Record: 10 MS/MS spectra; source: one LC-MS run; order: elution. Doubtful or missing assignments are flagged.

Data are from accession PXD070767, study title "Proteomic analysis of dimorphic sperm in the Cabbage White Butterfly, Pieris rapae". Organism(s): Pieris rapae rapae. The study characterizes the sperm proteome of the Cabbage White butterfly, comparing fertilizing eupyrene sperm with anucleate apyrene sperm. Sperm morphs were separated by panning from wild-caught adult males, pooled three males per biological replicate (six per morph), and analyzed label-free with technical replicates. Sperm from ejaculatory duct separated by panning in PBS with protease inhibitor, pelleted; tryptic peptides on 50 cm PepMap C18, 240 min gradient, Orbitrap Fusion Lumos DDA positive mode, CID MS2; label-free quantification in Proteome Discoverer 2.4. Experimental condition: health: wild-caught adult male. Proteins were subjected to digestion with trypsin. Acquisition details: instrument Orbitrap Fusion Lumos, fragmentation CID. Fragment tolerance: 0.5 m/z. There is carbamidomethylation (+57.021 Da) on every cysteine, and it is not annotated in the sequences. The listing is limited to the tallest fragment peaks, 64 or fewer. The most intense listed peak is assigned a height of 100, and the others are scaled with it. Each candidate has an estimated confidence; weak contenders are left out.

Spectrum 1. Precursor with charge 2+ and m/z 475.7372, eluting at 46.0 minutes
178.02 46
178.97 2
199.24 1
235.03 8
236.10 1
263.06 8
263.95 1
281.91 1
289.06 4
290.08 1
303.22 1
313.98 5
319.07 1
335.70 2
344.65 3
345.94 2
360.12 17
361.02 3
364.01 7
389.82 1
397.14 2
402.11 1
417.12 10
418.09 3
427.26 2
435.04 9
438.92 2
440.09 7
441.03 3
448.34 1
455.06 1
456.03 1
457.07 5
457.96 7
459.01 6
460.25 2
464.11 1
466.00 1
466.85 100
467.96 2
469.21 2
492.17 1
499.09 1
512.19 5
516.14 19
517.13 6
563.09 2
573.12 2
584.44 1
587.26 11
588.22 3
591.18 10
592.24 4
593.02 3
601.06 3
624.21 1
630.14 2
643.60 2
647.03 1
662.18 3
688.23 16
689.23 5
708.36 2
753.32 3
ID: DFTAGVANR [0.99]
Modified residues: none | Backbone bonds with an ion: 5 of 8
Fragment ions: 235.03 a2+, 263.06 b2+, 289.06 y2+, 344.65 y7++, 360.12 y3+, 361.02 y3+ isotope, 364.01 b3+, 417.12 b4-H2O+, 435.04 b4+, 466.85 prec-H2O++, 516.14 y5+, 517.13 y5+ isotope, 573.12 b6-H2O+, 587.26 y6+, 588.22 y6+ isotope, 591.18 b6+, 592.24 b6+ isotope, 662.18 b7+, 688.23 y7+, 689.23 y7+ isotope

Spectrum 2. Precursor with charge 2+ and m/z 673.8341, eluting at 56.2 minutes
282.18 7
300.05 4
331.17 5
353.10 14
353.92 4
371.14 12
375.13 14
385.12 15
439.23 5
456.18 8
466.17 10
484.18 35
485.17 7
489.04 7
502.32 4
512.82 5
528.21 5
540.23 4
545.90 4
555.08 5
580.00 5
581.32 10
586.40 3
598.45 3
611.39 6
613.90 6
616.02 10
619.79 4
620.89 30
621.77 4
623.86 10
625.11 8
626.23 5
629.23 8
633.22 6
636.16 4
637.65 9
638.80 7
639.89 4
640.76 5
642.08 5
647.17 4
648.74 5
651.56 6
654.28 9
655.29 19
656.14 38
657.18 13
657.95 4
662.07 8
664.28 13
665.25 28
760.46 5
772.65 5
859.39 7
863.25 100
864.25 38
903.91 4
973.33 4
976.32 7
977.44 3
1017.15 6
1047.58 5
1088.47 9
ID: EAVAIPSVSCDAK [0.90]
Modified residues: only the fixed ones | Backbone bonds with an ion: 4 of 12
Fragment ions: 282.18 b3-H2O+, 300.05 b3+, 353.10 b4-H2O+, 353.92 b4-H2O+ isotope, 371.14 b4+, 456.18 a5+, 466.17 b5-H2O+, 484.18 b5+, 485.17 b5+ isotope, 581.32 b6+, 662.07 y6-NH3+, 863.25 y8+, 864.25 y8+ isotope, 976.32 y9+, 977.44 y9+ isotope

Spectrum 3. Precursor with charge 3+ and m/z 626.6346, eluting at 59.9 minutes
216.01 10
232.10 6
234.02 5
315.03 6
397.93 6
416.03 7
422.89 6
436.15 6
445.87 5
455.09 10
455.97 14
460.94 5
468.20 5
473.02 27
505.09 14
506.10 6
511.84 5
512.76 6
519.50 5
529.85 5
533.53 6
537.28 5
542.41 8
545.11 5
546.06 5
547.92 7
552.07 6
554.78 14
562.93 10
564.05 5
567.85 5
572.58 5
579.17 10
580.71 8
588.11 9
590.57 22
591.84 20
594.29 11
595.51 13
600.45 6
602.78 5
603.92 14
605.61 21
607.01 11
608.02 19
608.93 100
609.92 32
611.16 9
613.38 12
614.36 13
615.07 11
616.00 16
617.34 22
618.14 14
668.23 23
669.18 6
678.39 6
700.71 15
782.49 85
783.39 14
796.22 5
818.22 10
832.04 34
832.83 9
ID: TNVYDKVDFQYGVDSK [0.99]
Modified residues: none | Backbone bonds with an ion: 9 of 15
Fragment ions: 216.01 b2+, 234.02 y2+, 315.03 b3+, 468.20 b8++, 505.09 y5+, 506.10 y5+ isotope, 529.85 y9++, 579.17 y10++, 668.23 y6+, 669.18 y6+ isotope, 700.71 y12++, 782.49 y13++, 832.04 y14++

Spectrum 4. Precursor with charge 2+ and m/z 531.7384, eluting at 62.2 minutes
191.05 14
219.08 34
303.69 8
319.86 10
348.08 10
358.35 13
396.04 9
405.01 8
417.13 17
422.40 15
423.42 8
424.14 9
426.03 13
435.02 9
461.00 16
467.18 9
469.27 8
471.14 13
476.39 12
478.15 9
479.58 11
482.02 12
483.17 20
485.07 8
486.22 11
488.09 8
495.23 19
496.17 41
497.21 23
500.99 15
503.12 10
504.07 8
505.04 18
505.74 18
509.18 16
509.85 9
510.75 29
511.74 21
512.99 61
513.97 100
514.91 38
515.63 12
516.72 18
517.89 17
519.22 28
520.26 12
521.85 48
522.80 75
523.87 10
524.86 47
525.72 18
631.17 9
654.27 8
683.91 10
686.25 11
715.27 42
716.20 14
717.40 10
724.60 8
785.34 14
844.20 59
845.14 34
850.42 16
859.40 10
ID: FAEFNCFK [0.70]
Fragment ions: 191.05 a2+, 219.08 b2+, 348.08 b3+, 358.35 y5++, 495.23 b4+, 522.80 prec-H2O++, 715.27 y5+, 716.20 y5+ isotope, 844.20 y6+, 845.14 y6+ isotope

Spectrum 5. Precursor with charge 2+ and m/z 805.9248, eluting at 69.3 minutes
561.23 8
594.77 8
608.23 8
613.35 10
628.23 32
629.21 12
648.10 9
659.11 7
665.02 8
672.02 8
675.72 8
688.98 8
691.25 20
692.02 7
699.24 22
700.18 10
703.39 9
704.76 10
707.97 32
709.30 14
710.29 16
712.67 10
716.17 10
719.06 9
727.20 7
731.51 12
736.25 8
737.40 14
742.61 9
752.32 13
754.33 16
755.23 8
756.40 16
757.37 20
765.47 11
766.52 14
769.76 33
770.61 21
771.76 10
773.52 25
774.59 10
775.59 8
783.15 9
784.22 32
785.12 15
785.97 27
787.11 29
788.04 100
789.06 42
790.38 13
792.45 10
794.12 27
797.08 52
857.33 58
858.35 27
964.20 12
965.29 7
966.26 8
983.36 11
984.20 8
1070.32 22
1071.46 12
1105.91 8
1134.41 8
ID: YTLYNVGTAPAVDVK [0.90]
Modified residues: none | Backbone bonds with an ion: 4 of 14
Fragment ions: 608.23 y12-H2O++, 628.23 y6+, 629.21 y6+ isotope, 699.24 y7+, 700.18 y7+ isotope, 736.25 b6-H2O+, 754.33 b6+, 755.23 b6+ isotope, 797.08 prec-H2O++, 857.33 y9+, 858.35 y9+ isotope, 983.36 b9+, 984.20 b9+ isotope, 1070.32 y11+, 1071.46 y11+ isotope, 1134.41 b11-NH3+

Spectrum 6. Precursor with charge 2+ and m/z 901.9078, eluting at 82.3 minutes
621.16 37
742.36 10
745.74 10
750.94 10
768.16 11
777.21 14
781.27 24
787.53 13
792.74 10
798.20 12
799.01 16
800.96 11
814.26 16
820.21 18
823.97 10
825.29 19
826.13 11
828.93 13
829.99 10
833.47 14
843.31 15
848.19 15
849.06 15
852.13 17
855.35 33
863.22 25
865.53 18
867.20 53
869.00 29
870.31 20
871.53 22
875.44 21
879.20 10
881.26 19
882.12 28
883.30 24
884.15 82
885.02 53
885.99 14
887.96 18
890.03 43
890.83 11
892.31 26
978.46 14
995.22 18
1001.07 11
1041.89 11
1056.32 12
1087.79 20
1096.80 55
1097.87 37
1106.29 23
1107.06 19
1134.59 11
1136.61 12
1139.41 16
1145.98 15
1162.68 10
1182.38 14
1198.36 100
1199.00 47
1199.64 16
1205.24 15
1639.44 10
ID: GVFMYVEENICEGQK [0.90]
Modified residues: only the fixed ones | Backbone bonds with an ion: 3 of 14
Fragment ions: 621.16 y5+, 823.97 y13++, 1106.29 y9+, 1182.38 b10+

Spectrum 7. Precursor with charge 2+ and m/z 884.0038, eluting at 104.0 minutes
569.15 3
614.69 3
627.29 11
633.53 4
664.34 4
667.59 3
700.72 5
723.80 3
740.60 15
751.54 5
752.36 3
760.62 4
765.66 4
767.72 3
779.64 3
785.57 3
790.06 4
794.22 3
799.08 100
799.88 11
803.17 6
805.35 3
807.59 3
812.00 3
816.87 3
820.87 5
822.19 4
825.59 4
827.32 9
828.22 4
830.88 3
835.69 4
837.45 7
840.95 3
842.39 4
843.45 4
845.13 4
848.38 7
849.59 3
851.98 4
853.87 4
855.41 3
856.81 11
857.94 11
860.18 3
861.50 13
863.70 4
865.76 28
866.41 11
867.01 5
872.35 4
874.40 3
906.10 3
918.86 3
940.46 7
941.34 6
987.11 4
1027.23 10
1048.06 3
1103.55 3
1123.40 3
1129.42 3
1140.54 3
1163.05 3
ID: GLPPVEAYLSIPEIIR [0.90]
Modified residues: none | Backbone bonds with an ion: 3 of 15
Fragment ions: 627.29 y5+, 664.34 b7+, 799.08 y14++, 827.32 b8+ or y7+, 1103.55 y9+, 1140.54 b11+

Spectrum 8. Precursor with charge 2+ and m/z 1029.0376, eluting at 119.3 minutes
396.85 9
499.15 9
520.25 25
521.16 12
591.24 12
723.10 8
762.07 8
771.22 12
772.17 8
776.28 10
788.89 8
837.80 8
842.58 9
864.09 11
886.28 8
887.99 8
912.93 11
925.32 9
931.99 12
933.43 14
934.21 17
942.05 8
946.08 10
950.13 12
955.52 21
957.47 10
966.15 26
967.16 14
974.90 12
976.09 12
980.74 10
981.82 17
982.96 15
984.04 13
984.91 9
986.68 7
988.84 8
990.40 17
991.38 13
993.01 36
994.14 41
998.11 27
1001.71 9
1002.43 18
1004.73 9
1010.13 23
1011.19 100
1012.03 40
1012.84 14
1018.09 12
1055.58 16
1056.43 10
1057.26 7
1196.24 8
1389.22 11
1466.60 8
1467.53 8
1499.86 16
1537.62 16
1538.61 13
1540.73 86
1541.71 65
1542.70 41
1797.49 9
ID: GSSDGLPFQLFAFVAPYIK [0.90]
Modified residues: none | Backbone bonds with an ion: 5 of 18
Fragment ions: 499.15 b6-H2O+, 520.25 y4+, 591.24 y5+, 957.47 y17++, 1002.43 b10+, 1055.58 y9+, 1056.43 y9+ isotope, 1466.60 b14+, 1467.53 b14+ isotope, 1537.62 b15+, 1538.61 b15+ isotope, 1540.73 y13+, 1541.71 y13+ isotope

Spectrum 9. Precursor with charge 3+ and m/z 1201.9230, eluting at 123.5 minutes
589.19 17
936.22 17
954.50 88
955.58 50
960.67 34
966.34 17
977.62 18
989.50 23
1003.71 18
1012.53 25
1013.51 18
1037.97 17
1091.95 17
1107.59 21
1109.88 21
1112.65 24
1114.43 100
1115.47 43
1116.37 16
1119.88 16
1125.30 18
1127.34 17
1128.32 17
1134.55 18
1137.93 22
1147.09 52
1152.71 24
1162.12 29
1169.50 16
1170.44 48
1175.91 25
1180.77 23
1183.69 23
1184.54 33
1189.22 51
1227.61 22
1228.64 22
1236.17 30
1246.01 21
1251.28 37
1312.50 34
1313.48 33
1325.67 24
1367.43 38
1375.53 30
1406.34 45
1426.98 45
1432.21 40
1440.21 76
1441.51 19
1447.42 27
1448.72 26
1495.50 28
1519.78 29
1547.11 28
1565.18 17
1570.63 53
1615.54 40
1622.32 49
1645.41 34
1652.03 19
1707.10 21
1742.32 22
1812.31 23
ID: YLCDMPANVM[Oxidation]TPAGLAQEALDVLCPLGVQVSVR [0.40]; else YLCDM[Oxidation]PANVMTPAGLAQEALDVLCPLGVQVSVR [0.20]
The peaks do not settle the modification site.
Fragment ions (top candidate): 954.50 y9+, 955.58 y9+ isotope, 977.62 y18++, 1114.43 y10+, 1115.47 y10+ isotope, 1147.09 y22++, 1189.22 b22++, 1227.61 y11+, 1246.01 b23++, 1312.50 b11+, 1313.48 b11+ isotope, 1325.67 b24++, 1441.51 y13+, 1622.32 b30++

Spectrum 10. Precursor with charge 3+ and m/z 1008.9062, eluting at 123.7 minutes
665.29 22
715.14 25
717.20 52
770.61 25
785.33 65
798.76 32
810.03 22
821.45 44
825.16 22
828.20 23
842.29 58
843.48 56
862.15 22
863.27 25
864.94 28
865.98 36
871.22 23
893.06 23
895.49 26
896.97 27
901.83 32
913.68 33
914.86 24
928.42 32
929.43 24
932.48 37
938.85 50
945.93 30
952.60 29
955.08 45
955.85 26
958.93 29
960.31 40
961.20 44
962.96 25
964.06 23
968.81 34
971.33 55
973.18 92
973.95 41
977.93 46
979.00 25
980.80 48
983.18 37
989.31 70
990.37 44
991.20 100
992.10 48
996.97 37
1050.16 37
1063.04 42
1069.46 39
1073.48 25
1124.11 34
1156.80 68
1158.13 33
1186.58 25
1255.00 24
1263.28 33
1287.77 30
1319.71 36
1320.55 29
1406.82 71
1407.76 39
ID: IVPTDSVITFLGWGSVLGIGGLGGQVLLQK [0.90]
Modified residues: none | Backbone bonds with an ion: 8 of 29
Fragment ions: 785.33 y7+, 798.76 y17++, 842.29 y8+, 1050.16 y21++, 1069.46 y11+, 1073.48 b10+, 1186.58 b11+, 1406.82 y28++